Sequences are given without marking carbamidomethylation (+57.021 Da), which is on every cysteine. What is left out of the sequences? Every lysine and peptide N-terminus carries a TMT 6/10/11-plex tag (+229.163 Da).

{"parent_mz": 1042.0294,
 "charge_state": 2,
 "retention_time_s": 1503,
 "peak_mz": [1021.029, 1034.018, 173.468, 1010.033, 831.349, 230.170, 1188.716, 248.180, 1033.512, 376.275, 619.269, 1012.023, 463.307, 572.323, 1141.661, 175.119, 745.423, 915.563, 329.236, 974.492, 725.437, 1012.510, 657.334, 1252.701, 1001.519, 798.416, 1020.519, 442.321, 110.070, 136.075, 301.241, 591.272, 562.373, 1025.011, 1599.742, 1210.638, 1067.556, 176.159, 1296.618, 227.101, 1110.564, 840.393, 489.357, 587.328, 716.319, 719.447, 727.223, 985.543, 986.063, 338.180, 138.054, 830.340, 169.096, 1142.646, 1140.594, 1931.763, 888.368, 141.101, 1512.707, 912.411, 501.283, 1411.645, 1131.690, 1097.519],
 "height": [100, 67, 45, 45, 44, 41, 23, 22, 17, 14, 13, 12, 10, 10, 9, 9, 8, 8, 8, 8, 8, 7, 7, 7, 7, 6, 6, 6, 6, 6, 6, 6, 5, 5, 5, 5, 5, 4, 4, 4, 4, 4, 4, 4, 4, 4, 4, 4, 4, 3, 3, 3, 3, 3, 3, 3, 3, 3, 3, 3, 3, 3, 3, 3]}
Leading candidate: DCNPN(+0.98)GPLM(+15.99)LYVSK
Estimated confidence: 99%
Modified residues: deamidation on N5 and oxidation on M9 | Mass error: -4.3 ppm | Matched intensity: 35% | Cleavages seen: 8 of 13 | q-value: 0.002 | Measured neutral mass: 2082.044 Da | Stretches of unproven order: D1-N3, P7-L10
Peak identities:
376.28 → y1
463.31 → y2
562.37 → y3
725.44 → y4
1252.70 → y9
619.27 → b3
716.32 → b4
831.35 → b5
888.37 → b6
1131.69 → y8-CH4SO
1188.72 → y9-CH4SO
591.27 → a3
1010.03 → prec-CH4SO²⁺
1033.51 → prec-NH3²⁺
136.08 → Y immonium
230.17 → whole tag

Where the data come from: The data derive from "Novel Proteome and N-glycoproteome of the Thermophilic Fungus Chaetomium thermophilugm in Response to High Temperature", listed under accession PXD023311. The biological source of the sample is Thermochaetoides thermophila. Protease for the digest: trypsin. Setup: Q Exactive Plus, HCD.